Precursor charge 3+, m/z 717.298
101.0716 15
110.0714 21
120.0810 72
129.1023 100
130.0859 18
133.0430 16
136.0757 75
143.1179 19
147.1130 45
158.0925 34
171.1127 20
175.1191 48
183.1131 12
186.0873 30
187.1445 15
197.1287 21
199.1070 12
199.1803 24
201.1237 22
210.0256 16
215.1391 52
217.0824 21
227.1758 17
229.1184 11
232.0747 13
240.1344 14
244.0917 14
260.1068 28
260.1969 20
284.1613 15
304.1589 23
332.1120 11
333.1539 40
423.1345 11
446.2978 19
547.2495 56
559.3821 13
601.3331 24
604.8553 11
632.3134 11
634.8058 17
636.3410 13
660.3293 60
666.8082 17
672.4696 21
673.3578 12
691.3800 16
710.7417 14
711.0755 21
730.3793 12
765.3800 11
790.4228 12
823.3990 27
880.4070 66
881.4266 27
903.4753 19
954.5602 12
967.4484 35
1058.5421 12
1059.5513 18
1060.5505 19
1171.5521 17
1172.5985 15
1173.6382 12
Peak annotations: 175.1191 -> y1, 304.1589 -> y2, 547.2495 -> y4, 660.3293 -> y5, 823.3990 -> y6, 880.4070 -> y7, 967.4484 -> y8, 186.0873 -> b2, 333.1539 -> b3, 158.0925 -> a2, 423.1345 -> int. C(cam)FD, 120.0810 -> immonium F, 133.0430 -> immonium C(cam), 136.0757 -> immonium Y
Possible peptides: {"NAFAC(cam)FDENNSGYINEER": 0.99}
Modifications: carbamidomethylation on C5
Chemical formula: C90H128N26O34S
Theoretical neutral mass: 2148.8807 Da
Explained intensity: 38%
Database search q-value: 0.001
Order not shown by the fragments: N1-A2, A4-N10, N15-E16

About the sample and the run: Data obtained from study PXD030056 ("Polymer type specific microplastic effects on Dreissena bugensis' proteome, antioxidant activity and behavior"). The sample material stems from Dreissena rostriformis bugensis. Sample details: material: digestive gland. Digested with trypsin. Instrument used: Q Exactive HF-X.